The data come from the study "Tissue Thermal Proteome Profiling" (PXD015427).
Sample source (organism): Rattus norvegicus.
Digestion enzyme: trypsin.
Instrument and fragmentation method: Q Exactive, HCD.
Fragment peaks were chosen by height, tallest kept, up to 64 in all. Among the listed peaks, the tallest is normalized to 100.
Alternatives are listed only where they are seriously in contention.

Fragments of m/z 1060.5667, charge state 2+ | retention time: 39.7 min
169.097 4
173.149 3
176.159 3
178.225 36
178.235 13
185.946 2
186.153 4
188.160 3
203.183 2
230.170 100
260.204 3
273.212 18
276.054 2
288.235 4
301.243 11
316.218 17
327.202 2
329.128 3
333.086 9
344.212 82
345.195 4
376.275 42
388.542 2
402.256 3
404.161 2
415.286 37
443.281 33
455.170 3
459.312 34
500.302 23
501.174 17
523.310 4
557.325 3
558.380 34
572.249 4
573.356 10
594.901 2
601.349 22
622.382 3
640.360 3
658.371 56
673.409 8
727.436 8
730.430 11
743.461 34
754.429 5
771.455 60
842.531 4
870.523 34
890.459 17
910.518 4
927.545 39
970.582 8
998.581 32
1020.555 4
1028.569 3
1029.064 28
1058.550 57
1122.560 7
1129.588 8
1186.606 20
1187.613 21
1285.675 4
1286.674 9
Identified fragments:
mz,ion
376.275,y1
523.310,y2
622.382,y3
344.212,b1
443.281,b2
500.302,b3
601.349,b4
658.371,b5
771.455,b6
870.523,b7
927.545,b8
998.581,b9
459.312,y2-64
558.380,y3-64
673.409,y4-64
730.430,y5-64
890.459,y6-64
1058.550,y8-64
1129.588,y9-64
1186.606,y10-64
1285.675,y11-64
640.360,b5-18
754.429,b6-17
910.518,b8-17
316.218,a1
415.286,a2
573.356,a4
743.461,a6
842.531,a7
970.582,a9
1028.569,parent-64^2+
169.097,int. AP
327.202,int. GLVG
329.128,int. PAC(cam)
333.086,int. C(cam)GD
501.174,int. PAC(cam)GD
230.170,tag ion
1187.613,y10-64 13C
Ranking:
  (tmt)-NVGTGLVGAPAC(cam)GDVM(ox)K(tmt) (0.99)
Chemical formula: C84[13C]8H156N22[15N]2O28S2 | Error: +0.8 ppm | Share of listed intensity explained: 83% | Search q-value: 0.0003 | Precursor neutral mass: 2119.119 Da